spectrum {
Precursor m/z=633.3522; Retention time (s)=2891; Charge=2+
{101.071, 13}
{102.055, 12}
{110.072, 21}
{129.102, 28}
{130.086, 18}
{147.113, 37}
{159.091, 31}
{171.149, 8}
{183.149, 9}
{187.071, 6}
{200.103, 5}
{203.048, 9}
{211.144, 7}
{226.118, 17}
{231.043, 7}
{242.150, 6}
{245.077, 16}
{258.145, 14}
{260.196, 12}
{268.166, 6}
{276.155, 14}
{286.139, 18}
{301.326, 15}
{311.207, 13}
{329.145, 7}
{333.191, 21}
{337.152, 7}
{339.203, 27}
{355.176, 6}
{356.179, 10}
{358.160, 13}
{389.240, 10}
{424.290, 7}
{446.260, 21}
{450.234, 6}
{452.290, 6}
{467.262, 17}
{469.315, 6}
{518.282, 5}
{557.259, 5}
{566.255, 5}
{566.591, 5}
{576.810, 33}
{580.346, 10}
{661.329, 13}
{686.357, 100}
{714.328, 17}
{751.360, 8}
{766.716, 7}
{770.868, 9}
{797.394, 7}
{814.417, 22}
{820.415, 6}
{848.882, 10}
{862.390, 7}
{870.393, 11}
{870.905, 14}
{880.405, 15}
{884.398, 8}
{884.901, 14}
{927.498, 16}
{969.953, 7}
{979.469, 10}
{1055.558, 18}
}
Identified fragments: 101.071 is imm(Q), 183.149 is a2, 200.103 is int(AAG), 211.144 is b2, 226.118 is int(PGA), 242.150 is int(GAL), 268.166 is b3, 311.207 is a4, 339.203 is b4, 424.290 is a5, 452.290 is b5, 467.262 is int(PGALQ), 576.810 is y13(2+), 580.346 is b6, 686.357 is y8, 797.394 is y9-NH3, 814.417 is y9, 927.498 is y10, 1055.558 is y12
Putative peptide: LPGALQPGASAAGR
Est. probability: 90%
Alternative assignments: none in contention
Elemental formula: C54H92N18O17; Matched intensity: 38%; Bonds covered: 6 of 13

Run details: Sample from Mus musculus. The sample: strain: C57BL/10J; extract: SDS lysate, MED FASP LysC and trypsin digest. Proteins were cut into peptides with trypsin. Measured on Q Exactive HF (HCD).